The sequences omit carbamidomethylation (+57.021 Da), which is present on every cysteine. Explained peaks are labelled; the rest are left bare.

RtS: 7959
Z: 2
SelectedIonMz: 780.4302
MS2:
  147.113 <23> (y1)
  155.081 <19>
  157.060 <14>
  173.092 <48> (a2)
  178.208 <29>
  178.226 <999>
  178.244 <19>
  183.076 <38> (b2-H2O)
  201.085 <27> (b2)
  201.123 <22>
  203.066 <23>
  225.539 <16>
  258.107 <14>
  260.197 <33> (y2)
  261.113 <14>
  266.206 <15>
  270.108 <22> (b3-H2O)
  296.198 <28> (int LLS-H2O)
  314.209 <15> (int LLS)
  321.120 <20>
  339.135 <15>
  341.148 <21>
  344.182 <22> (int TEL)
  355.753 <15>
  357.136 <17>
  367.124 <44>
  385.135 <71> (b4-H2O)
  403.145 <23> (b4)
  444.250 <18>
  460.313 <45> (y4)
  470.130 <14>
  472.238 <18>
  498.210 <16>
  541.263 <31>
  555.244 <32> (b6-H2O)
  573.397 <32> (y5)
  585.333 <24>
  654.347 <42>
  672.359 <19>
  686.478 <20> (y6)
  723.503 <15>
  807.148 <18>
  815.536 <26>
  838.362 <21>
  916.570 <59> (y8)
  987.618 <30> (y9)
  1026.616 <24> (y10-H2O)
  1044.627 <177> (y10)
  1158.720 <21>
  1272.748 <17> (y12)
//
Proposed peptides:
#1 EASDLGATELLSILK (99%)
Modifications: none
Calculated monoisotopic mass: 1558.8454 Da
Explained intensity: 33%
Cleavages seen: 11 of 14
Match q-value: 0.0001
Order not fixed by the main ion series: E1-A2, T8-E9, S12-I13

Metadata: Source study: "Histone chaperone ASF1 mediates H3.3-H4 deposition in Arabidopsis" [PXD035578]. The sample derives from Arabidopsis thaliana. Co-immunoprecipitation of epitope-tagged ASF1 from young inflorescences; urea digestion with Lys-C and trypsin; C18 desalting; 140 min nano-LC gradient on an in-house ReproSil C18 column; Orbitrap Fusion/Lumos MS/MS. Conditions of this sample: strain: Col-0; method: IP-MS, 140 min gradient, Orbitrap. The proteins had been digested by trypsin. MS/MS fragmentation: HCD.